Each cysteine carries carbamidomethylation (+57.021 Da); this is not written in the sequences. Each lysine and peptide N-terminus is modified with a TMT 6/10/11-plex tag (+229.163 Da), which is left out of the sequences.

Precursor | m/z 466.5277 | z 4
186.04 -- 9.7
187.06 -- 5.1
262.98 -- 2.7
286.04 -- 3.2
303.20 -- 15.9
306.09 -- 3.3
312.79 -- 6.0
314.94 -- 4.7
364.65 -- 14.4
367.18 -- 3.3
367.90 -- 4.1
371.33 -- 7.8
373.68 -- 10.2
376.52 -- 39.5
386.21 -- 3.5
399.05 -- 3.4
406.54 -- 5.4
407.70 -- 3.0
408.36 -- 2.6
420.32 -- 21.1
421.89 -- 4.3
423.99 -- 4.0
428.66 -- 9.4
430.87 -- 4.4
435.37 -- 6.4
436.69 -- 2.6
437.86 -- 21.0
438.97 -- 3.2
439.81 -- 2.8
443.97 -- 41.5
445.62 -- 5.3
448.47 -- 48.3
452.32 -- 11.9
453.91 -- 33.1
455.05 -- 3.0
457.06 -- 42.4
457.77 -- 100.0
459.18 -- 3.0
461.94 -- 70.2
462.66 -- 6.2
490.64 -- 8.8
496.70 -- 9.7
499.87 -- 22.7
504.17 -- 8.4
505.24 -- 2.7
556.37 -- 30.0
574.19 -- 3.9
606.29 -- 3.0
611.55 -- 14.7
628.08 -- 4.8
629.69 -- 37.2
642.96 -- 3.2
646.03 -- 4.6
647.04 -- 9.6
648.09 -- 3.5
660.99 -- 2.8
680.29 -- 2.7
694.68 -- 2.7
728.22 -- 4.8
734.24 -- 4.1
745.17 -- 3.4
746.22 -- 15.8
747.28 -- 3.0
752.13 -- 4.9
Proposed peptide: SHAVFNIIFTQK [99%]
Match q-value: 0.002
Source protein: Kinesin-like protein KIF1A (Kif1a, P33173)
Taxon: Mus musculus
Observed mass: 1862.082 Da
Stretches of unproven order: S1-I7, Q11-K12
Explained peaks:
* 461.94 = p-H2O^4
* 376.52 = y(4)^2 or y(1)
* 629.69 = b(9)^2
* 556.37 = b(8)^2
* 499.87 = b(7)^2
* 303.20 = y(3)^2
* 490.64 = b(7)-H2O^2
* 504.17 = y(2)
* 505.24 = y(2) 13C

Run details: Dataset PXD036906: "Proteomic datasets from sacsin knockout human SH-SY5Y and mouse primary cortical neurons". The biological material was derived from Mus musculus. Cleavage enzyme: trypsin. The spectra were recorded with CID fragmentation. Low-resolution MS/MS; allow 0.5 m/z on fragment masses.